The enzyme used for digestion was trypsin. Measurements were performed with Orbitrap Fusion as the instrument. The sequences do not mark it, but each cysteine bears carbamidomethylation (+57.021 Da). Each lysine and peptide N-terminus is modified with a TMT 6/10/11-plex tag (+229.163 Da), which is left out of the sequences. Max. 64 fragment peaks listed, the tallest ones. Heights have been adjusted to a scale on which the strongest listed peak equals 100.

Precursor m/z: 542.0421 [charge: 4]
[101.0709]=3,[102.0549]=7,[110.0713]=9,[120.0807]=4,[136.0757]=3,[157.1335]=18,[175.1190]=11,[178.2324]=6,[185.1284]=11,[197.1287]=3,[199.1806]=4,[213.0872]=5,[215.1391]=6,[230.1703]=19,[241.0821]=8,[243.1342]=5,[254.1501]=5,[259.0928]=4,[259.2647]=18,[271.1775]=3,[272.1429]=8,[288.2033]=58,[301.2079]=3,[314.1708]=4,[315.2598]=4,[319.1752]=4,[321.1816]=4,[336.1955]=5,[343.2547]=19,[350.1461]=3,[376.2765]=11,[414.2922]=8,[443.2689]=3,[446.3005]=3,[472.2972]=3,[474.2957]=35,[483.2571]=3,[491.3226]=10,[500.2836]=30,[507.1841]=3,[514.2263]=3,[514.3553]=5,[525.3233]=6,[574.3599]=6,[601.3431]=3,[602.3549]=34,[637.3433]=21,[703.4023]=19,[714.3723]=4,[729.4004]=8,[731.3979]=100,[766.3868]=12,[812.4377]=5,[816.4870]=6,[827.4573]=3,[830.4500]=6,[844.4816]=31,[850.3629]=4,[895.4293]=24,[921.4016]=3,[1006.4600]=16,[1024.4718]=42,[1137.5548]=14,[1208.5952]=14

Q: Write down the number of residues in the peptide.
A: It has 16 residues.

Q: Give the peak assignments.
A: immonium Q = 101.07, immonium E = 102.05, immonium H = 110.07, internal IA-CO = 157.13, y1+ = 175.12, internal IA = 185.13, internal PD = 213.09, internal EL-CO = 215.14, whole tag = 230.17, internal EE-H2O = 241.08, internal EL = 243.13, internal EE = 259.09, y2-NH3+ = 271.18, y2+ = 288.20, internal AIE = 314.17, a1+ = 315.26, y5++ = 319.18, b1+ = 343.25, internal HPD = 350.15, a2+ = 446.30, b2+ = 474.30, y4-NH3+ = 483.26, y4+ = 500.28, a3+ = 574.36, b3+ = 602.35, y5+ = 637.34, a4+ = 703.40, b4-NH3+ = 714.37, b4+ = 731.40, y6+ = 766.39, a5+ = 816.49, b5-NH3+ = 827.46, b5+ = 844.48, y7+ = 895.43, y8-H2O+ = 1006.46, y8+ = 1024.47, y9+ = 1137.55, y10+ = 1208.60

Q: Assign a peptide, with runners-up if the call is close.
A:
* LMQELIAIEEEHPDLR (confidence 99%)

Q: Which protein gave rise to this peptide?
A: DNA ligase (ligA, O31498), residues 40 to 55.

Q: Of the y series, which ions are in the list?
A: y1, y2, y4, y5, y6, y7, y8, y9 and y10.